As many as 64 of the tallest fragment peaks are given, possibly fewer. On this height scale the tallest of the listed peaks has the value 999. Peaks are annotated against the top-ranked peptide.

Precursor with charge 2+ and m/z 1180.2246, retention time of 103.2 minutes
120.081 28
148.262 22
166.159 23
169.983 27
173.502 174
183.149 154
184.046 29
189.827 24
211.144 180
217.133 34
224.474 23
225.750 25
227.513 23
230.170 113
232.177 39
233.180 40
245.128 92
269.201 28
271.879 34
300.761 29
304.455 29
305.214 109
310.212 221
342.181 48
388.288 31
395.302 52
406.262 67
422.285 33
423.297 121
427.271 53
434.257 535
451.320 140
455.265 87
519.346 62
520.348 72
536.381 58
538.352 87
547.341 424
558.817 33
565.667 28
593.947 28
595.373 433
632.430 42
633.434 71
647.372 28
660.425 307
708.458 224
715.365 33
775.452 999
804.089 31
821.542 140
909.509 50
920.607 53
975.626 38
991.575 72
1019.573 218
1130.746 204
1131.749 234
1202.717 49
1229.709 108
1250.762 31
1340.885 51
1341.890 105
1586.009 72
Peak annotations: 775.452 = b4, 434.257 = b1, 595.373 = y3, 547.341 = b2, 660.425 = b3, 1131.749 = y8+i, 708.458 = y4, 310.212 = PLV internal, 1019.573 = b6, 1130.746 = y8, 211.144 = PI internal, 183.149 = PI-CO internal, 821.542 = y5, 451.320 = y1, 423.297 = IPLV internal, 305.214 = whole tag, 1229.709 = b8, 245.128 = PF internal, 455.265 = PFPI internal, 538.352 = y2, 520.348 = PIPLV internal, 991.575 = a6, 633.434 = PIPLVI internal, 406.262 = a1, 519.346 = a2, 536.381 = PLVII internal, 920.607 = y6, 1340.885 = y10, 342.181 = PFP internal, 632.430 = a3, 217.133 = PF-CO internal, 120.081 = F immonium
Candidate peptides: {"[TMTpro]-ELIDPFPIPLVIIGSK[TMTpro]": "99%"}
Modified residues: a TMTpro tag on the N-terminus and a TMTpro tag on K16
Molecular formula: C101[13C]14H189N19[15N]4O28
Mass error: -3.3 ppm
Matched intensity: 80%
Bonds covered: 12 of 15
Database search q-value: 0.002
Species: Rattus norvegicus
Order taken from the database: P5-F6, P7-I8, P9-L10

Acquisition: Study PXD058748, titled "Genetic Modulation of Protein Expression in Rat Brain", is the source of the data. Material from Rattus norvegicus was analysed. The proteins had been digested by trypsin. Mass spectrometer Orbitrap Fusion, fragmentation HCD.